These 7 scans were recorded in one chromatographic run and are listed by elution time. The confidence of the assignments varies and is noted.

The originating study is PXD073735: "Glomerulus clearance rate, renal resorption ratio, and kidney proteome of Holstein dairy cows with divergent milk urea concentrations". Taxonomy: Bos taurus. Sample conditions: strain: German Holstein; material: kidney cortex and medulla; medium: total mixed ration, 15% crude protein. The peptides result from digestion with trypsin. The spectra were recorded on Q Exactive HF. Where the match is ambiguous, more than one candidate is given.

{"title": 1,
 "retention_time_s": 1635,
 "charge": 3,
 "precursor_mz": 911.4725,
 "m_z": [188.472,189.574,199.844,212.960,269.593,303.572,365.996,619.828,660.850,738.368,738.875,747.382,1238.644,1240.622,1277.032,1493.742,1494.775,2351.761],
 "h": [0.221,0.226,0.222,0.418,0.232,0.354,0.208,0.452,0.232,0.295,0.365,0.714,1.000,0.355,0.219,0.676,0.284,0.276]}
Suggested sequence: PC(+71.04)TPLRNQTRPGVGVVTNMVMSFR picked at isotope +1
How sure: 35%
Fragment ions: b10 2+ at 619.83 | y14-H2O 2+ at 738.37 | y14-NH3 2+ at 738.88 | y14 2+ at 747.38 | b10 at 1238.64 | y11 at 1240.62 | y14 at 1493.74

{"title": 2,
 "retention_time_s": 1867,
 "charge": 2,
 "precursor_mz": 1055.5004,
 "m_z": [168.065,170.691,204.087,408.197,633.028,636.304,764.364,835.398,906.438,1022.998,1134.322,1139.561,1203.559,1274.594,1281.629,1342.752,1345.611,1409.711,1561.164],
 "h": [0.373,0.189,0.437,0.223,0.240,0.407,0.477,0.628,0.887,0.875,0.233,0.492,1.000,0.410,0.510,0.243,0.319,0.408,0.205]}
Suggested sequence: GAVEAAHQAAPGWM(+15.99)SQSPAAR picked at isotope +1
How sure: 50%
Fragment ions: internal AAHQ at 408.20 | b7 at 636.30 | b8 at 764.36 | b9 at 835.40 | b10 at 906.44 | parent-CH4SO 2+ at 1023.00 | y11 at 1203.56 | y12 at 1274.59 | y13-CH4SO at 1281.63 | y13 at 1345.61

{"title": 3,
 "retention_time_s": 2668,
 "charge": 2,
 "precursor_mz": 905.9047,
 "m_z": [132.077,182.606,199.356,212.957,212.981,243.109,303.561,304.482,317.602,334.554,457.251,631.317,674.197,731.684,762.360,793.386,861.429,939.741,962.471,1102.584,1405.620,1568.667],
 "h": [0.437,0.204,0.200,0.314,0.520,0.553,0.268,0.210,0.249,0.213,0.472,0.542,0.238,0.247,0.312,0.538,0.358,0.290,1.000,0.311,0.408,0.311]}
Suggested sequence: NQYDNDVTVW(+31.99)SPQGR
How sure: 40%
Fragment ions: b2 at 243.11 | y4 at 457.25 | y6 at 762.36 | y7 at 861.43 | y8 at 962.47 | y12 at 1405.62 | y13 at 1568.67

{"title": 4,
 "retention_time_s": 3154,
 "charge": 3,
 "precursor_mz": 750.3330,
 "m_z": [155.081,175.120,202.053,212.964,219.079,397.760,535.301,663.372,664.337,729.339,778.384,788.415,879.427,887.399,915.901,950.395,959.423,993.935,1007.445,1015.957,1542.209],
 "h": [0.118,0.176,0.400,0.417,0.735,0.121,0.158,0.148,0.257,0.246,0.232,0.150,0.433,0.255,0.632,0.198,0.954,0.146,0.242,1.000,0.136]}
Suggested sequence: AM(+15.99)LSGPGQFAENETNEVNFR with a sodium ion in place of a proton (+21.982 Da); the site is not settled
How sure: 40%
Fragment ions: b2-CH4SO at 155.08 | y1 at 175.12 | b2 at 219.08 | y4 at 535.30 | y5 at 664.34 | y6 at 778.38 | y7 at 879.43 | y15 2+ at 887.40 | y16 2+ at 915.90 | y17 2+ at 959.42 | y18-NH3 2+ at 1007.45 | y18 2+ at 1015.96

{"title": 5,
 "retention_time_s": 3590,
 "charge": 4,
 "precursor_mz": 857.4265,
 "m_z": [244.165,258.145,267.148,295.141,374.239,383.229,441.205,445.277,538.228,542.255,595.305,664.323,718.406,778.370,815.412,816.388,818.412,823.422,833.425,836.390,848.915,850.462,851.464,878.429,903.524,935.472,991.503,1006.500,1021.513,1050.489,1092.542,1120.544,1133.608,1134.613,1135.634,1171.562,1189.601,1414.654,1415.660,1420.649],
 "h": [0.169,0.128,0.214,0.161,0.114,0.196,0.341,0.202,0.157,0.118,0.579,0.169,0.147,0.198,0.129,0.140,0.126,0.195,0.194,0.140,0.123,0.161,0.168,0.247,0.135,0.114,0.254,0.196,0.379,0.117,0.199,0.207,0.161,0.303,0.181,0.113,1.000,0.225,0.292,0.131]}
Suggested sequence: FFNEVFKDSTQAPAITPQSQPASTDSSVAVQK picked at isotope +1
How sure: 85%
Source protein: Carnitine O-palmitoyltransferase 2, mitochondrial (CPT2, Q2KJB7)
Stretches of unproven order: N3-E4, V5-A12, P13-T16, P17-Q20, S23-T24, S26-V28, V30-K32
Fragment ions: y2-NH3 at 258.15 | a2 at 267.15 | b2 at 295.14 | y3 at 374.24 | internal PAIT at 383.23 | internal PQSQ at 441.21 | y4 at 445.28 | b4 at 538.23 | y12 2+ at 595.31 | y7 at 718.41 | y16 2+ at 815.41 | y8 at 833.43 | y20 2+ at 1006.50 | y10 at 1021.51 | y11 at 1092.54 | y12 at 1189.60 | b12 at 1414.65 | b12 isotope at 1415.66

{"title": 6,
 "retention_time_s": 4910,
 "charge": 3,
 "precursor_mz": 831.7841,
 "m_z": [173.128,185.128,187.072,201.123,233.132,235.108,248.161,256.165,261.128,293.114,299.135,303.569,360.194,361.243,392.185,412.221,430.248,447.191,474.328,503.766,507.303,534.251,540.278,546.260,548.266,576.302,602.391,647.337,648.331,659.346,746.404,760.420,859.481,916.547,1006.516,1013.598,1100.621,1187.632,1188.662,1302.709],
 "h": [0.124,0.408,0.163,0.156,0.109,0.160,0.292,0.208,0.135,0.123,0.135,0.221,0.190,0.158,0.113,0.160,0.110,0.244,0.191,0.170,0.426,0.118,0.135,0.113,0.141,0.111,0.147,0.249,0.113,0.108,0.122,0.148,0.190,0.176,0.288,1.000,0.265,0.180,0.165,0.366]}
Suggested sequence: LAAYEVLVM(+15.99)LADSSPSNLQIITK picked at isotope +1
How sure: 99%
Source protein: Ubiquitin carboxyl-terminal hydrolase 24 (USP24, E1BND0)
Stretches of unproven order: L1-A2, Y4-E5, L10-A11, D12-S13, S16-L18, T22-K23
Fragment ions: b2 at 185.13 | internal AD at 187.07 | internal M(+15.99)L-CO at 233.13 | internal AY at 235.11 | y2 at 248.16 | b3 at 256.17 | internal M(+15.99)L at 261.13 | internal YE at 293.11 | internal PSN at 299.14 | internal LVM(+15.99) at 360.19 | y3 at 361.24 | internal PSNL at 412.22 | internal M(+15.99)LAD at 447.19 | y4 at 474.33 | y9 2+ at 507.30 | internal PSNLQ at 540.28 | b5 at 548.27 | y5 at 602.39 | b6 at 647.34 | b7 at 760.42 | b8 at 859.48 | y8 at 916.55 | b9 at 1006.52 | y9 at 1013.60 | y10 at 1100.62 | y12 at 1302.71

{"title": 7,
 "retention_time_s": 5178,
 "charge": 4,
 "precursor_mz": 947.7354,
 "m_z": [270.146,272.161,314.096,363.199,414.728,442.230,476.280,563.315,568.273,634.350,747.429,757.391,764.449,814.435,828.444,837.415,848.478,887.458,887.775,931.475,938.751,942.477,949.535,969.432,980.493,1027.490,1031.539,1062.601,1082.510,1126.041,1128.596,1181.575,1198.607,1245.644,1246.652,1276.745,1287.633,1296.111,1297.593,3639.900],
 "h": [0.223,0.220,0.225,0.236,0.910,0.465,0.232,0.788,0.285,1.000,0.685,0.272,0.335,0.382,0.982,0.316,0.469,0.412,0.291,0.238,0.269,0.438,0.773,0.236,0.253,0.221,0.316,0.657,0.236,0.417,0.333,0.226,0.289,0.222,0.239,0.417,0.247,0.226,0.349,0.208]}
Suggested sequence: SLASTPTAPSNPATPDNASQEELMVTLITTLASLTSR picked at isotope +2
How sure: 90%
Source protein: Mitofusin 1 (MFN1, F1MPL1)
Stretches of unproven order: S1-A3, S4-N11, P12-T14, P15-V25, T26-L27, T35-R37
Fragment ions: internal PTA at 270.15 | b3 at 272.16 | y3 at 363.20 | b5-H2O at 442.23 | y4 at 476.28 | y5 at 563.32 | internal PTAPSN at 568.27 | y6 at 634.35 | y7 at 747.43 | y8 at 848.48 | y9 at 949.54 | b11 at 1027.49 | y10 at 1062.60 | y23 2+ at 1245.64 | y12 at 1276.75 | y24-NH3 2+ at 1287.63